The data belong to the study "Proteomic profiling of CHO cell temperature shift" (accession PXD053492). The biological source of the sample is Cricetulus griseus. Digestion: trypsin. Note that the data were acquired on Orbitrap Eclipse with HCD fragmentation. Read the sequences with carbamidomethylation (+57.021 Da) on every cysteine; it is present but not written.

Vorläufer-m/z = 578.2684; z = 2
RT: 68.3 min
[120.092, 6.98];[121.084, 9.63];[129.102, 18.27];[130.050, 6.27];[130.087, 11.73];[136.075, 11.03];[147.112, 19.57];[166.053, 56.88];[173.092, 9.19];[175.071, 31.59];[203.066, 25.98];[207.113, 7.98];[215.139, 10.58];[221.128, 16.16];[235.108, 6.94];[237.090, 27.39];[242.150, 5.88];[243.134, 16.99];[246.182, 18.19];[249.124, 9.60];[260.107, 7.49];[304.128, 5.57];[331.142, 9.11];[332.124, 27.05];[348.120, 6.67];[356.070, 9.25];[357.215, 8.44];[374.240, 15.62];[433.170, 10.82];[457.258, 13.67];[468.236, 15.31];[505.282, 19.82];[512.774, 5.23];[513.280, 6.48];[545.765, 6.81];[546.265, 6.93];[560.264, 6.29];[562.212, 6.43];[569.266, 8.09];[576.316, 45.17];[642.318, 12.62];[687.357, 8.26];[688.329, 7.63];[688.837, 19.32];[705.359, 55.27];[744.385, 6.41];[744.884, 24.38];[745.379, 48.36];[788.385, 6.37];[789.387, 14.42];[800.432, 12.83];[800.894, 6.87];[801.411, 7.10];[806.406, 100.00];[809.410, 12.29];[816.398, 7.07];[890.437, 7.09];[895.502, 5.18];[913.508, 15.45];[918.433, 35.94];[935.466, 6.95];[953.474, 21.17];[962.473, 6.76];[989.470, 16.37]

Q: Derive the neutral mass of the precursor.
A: 1154.522 Da, calculated as (m/z − 1.00728) × 2.

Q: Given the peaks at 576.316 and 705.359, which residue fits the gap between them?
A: Delta = 129.043; match: glutamate (E) (residue mass 129.043).

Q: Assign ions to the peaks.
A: 129.102 y1-H2O, 130.087 y1-NH3, 147.112 y1, 175.071 a2, 203.066 b2, 207.113 SF-CO internal, 221.128 FT-CO internal, 235.108 SF internal, 246.182 y2, 249.124 FT internal, 260.107 MQ internal, 331.142 AMQ internal, 332.124 b3-H2O, 357.215 y3-NH3, 374.240 y3, 433.170 b4-H2O, 468.236 y8-H2O(2+), 505.282 y4, 562.212 b5-H2O, 569.266 prec-H2O(2+), 576.316 y5, 688.329 y6-NH3, 705.359 y6, 789.387 y7-NH3, 806.406 y7, 935.466 y8-H2O, 953.474 y8

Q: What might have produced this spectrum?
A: DSFTEAMQVK, probability 0.99